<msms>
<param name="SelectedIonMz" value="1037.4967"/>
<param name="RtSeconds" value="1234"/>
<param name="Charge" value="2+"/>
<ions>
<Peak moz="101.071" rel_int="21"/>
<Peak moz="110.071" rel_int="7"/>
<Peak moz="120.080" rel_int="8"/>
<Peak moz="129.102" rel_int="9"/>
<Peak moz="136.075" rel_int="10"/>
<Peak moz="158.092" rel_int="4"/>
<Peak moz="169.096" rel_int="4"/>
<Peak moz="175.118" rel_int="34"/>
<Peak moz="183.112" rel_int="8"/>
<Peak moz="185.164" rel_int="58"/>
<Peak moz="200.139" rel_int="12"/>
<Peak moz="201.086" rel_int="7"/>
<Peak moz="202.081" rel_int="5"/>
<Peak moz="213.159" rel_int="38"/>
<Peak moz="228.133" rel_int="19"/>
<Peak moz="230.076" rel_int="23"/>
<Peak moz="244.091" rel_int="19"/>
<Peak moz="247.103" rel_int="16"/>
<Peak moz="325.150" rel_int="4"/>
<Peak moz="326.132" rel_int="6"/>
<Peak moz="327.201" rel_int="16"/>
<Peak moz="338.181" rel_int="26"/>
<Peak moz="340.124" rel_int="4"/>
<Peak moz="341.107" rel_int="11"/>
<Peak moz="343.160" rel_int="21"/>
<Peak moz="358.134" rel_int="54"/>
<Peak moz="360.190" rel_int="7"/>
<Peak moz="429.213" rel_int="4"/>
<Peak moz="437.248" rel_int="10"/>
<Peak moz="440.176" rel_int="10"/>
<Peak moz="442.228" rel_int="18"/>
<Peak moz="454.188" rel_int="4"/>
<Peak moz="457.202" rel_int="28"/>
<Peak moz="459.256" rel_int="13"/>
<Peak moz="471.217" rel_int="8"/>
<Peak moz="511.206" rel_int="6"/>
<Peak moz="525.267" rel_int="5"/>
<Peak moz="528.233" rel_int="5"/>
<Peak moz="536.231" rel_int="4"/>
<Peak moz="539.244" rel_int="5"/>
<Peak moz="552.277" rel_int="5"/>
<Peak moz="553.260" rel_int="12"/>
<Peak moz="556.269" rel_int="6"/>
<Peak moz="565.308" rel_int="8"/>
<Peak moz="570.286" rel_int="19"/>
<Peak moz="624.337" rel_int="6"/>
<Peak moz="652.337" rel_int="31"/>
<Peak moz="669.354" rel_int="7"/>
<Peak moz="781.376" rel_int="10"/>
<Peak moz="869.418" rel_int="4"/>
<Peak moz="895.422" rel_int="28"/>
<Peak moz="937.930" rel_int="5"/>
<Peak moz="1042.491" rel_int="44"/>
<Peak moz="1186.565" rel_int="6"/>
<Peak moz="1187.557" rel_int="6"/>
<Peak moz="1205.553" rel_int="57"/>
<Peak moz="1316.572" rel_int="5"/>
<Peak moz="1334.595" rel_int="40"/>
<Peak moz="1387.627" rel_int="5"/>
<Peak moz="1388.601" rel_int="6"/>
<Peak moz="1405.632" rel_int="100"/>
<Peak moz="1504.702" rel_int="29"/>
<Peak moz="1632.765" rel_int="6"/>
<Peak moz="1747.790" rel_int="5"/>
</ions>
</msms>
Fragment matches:
175.118 → y1
338.181 → y2
437.248 → y3
565.308 → y4
652.337 → y5
781.376 → y6
895.422 → y7
1042.491 → y8
1205.553 → y9
1334.595 → y10
1405.632 → y11
1504.702 → y12
1632.765 → y13
1747.790 → y14
213.159 → b2
327.201 → b3
442.228 → b4
570.286 → b5
669.354 → b6
158.092 → y1-NH3
1387.627 → y11-H2O
1388.601 → y11-NH3
552.277 → b5-H2O
553.260 → b5-NH3
185.164 → a2
200.139 → internal IN-CO
201.086 → internal AE
202.081 → internal ND-CO
228.133 → internal IN
230.076 → internal ND
244.091 → internal DQ
343.160 → internal IND
358.134 → internal NDQ
457.202 → internal NDQV
471.217 → internal INDQ
101.071 → Q immonium
120.080 → F immonium
136.075 → Y immonium
Best match: VINDQVAEYFNESQVYR 0.99
Modifications: none
Monoisotopic mass: 2072.9803 Da
Error: -0.7 ppm
Neutral mass: 2072.979 Da
Residues whose order the peaks leave open: V1-I2

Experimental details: Enzymatic digestion was performed using trypsin. These are HCD spectra acquired on Q Exactive HF.